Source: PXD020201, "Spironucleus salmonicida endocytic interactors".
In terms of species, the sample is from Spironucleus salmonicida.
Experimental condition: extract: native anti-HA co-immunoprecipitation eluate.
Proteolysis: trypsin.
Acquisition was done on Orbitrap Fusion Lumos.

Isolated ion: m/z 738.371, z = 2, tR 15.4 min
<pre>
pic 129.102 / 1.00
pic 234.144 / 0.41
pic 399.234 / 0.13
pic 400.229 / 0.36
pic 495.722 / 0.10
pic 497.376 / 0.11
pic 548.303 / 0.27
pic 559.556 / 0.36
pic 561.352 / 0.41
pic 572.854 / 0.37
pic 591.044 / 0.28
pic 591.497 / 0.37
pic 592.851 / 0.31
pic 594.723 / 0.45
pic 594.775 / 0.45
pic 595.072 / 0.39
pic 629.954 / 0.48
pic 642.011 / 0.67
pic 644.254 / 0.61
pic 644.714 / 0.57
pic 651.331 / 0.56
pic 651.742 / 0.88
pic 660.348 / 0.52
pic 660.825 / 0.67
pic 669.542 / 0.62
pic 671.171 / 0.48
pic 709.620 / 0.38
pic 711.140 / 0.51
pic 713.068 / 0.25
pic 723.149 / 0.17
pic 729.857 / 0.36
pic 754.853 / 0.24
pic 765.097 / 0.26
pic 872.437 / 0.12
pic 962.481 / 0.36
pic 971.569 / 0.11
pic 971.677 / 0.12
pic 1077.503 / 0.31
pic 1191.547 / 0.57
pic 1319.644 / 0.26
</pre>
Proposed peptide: GVKNDGEEVSNISK
P(correct): 0.90
Mods: none
Chemical formula: C60H102N18O25
Theoretical neutral mass: 1474.7264 Da
Matched intensity: 23%
Cleavages seen: 6 of 13
Taxon: Spironucleus salmonicida
Residues the ladder does not order: G1-V2, G6-V9, S10-I12, S13-K14
Annotation:
<pre>
pic 129.102 / 1.00 = a2
pic 234.144 / 0.41 = y2
pic 399.234 / 0.13 = b4
pic 400.229 / 0.36 = ?
pic 495.722 / 0.10 = ?
pic 497.376 / 0.11 = ?
pic 548.303 / 0.27 = y5
pic 559.556 / 0.36 = ?
pic 561.352 / 0.41 = ?
pic 572.854 / 0.37 = ?
pic 591.044 / 0.28 = ?
pic 591.497 / 0.37 = ?
pic 592.851 / 0.31 = ?
pic 594.723 / 0.45 = ?
pic 594.775 / 0.45 = ?
pic 595.072 / 0.39 = ?
pic 629.954 / 0.48 = ?
pic 642.011 / 0.67 = ?
pic 644.254 / 0.61 = ?
pic 644.714 / 0.57 = ?
pic 651.331 / 0.56 = ?
pic 651.742 / 0.88 = ?
pic 660.348 / 0.52 = ?
pic 660.825 / 0.67 = ?
pic 669.542 / 0.62 = ?
pic 671.171 / 0.48 = ?
pic 709.620 / 0.38 = ?
pic 711.140 / 0.51 = ?
pic 713.068 / 0.25 = ?
pic 723.149 / 0.17 = ?
pic 729.857 / 0.36 = prec-NH3²⁺
pic 754.853 / 0.24 = ?
pic 765.097 / 0.26 = ?
pic 872.437 / 0.12 = ?
pic 962.481 / 0.36 = y9
pic 971.569 / 0.11 = ?
pic 971.677 / 0.12 = ?
pic 1077.503 / 0.31 = y10
pic 1191.547 / 0.57 = y11
pic 1319.644 / 0.26 = y12
</pre>